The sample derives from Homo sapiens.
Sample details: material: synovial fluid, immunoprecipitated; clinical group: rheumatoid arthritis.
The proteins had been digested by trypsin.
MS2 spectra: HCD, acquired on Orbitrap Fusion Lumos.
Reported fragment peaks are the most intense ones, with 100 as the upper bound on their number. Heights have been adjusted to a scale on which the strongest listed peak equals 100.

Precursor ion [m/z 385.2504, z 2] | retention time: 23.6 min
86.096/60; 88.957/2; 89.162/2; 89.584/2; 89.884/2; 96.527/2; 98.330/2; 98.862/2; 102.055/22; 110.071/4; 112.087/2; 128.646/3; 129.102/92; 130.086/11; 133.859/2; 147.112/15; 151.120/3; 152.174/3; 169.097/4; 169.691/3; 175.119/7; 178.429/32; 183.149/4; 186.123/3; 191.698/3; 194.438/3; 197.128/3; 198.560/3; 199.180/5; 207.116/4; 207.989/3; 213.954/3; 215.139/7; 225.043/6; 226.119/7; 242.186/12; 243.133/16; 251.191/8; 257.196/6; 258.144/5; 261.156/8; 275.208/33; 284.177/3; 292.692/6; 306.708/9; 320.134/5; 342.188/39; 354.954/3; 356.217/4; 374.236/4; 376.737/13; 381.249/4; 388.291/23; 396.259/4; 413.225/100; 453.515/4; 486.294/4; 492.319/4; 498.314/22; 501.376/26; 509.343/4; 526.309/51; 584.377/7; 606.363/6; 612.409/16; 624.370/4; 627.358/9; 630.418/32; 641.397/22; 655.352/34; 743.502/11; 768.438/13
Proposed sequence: KGPLLNK
Certainty: possible
Assignments: imm L/I = 86.096, y1-H2O = 129.102, y1-NH3 = 130.086, y1 = 147.112, b2-NH3 = 169.097, b2 = 186.123, y2 = 261.156, y5-NH3^2+ = 284.177, y5^2+ = 292.692, y3 = 374.236, precursor-NH3^2+ = 376.737, b4 = 396.259, b5-NH3 = 492.319, b5 = 509.343, y5 = 584.377, b6-NH3 = 606.363, y6-NH3 = 624.370, y6 = 641.397